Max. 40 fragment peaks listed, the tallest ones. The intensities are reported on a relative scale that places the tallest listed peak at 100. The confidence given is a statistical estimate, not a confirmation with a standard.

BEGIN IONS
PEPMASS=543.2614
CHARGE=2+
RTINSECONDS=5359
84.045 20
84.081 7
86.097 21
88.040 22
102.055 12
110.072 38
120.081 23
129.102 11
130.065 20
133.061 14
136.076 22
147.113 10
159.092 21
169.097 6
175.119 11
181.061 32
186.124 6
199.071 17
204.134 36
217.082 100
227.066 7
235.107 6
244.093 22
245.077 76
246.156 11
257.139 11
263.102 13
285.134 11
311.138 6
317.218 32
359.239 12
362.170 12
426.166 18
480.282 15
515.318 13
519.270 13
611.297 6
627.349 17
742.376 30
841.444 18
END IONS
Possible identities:
  DEVDFYLGK | secure
Mods: none
Formula: C50H72N10O17
Monoisotopic mass: 1084.5077 Da
Species: Dicentrarchus labrax
Residues whose order the peaks leave open: D1-E2
Fragment matches:
  84.045 immonium E-H2O
  84.081 immonium K-NH3
  86.097 immonium L/I
  88.040 a1+
  102.055 immonium E
  120.081 immonium F
  129.102 y1-H2O+
  136.076 immonium Y
  147.113 y1+
  186.124 y2-H2O+
  204.134 y2+
  217.082 a2+
  227.066 b2-H2O+
  235.107 internal-DF-CO
  245.077 b2+
  263.102 internal-DF
  311.138 internal-FY
  317.218 y3+
  362.170 internal-VDF
  426.166 internal-DFY
  480.282 y4+
  627.349 y5+
  742.376 y6+
  841.444 y7+

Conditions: The material is from Dicentrarchus labrax. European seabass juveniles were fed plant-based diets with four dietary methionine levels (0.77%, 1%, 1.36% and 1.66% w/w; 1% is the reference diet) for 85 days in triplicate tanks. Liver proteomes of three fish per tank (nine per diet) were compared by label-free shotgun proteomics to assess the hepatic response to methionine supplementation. Conditions of this sample: material: liver; time: 85 days of feeding. Proteolytic enzyme: trypsin. Measurements were performed with Q Exactive as the instrument.